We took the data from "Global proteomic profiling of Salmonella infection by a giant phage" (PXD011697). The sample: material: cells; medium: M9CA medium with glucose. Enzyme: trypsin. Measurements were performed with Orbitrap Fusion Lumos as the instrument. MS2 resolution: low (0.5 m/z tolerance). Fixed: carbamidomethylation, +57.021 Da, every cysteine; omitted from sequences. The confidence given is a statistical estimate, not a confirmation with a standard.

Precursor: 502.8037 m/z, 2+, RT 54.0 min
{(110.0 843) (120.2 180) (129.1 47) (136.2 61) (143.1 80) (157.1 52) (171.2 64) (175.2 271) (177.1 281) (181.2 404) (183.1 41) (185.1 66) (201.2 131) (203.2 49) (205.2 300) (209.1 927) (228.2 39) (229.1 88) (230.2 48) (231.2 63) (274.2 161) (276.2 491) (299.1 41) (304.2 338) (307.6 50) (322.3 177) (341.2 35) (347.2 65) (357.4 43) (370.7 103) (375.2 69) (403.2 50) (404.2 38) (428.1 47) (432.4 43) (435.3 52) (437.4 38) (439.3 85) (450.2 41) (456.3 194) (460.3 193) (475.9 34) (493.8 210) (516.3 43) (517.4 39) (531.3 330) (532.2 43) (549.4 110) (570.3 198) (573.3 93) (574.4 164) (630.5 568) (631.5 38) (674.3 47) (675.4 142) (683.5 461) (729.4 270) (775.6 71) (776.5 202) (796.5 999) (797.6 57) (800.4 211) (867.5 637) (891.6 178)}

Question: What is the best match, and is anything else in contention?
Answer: HALLNPLAR
Estimated probability: 99%
Other contenders: none close

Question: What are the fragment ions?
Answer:
- y1-H2O+, 157.1
- y1+, 175.2
- a2+, 181.2
- b2+, 209.1
- y2-H2O+, 228.2
- y2-NH3+ or y4++, 229.1
- b3-H2O+, 304.2
- b3+, 322.3
- y3-H2O+, 341.2
- b4+, 435.3
- y4-NH3+, 439.3
- y4+, 456.3
- prec-H2O++, 493.8
- b5-H2O+, 531.3
- b5-H2O+ iso1, 532.2
- b5+, 549.4
- y5+, 570.3
- y6+, 683.5
- y7+, 796.5
- y7+ iso1, 797.6
- y8+, 867.5

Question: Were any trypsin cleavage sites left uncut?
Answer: No site was missed.

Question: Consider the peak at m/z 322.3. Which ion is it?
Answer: m/z 322.3 = b3+; the first 3 residues (HAL), charge 1+.

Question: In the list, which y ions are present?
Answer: y1, y4, y5, y6, y7 and y8.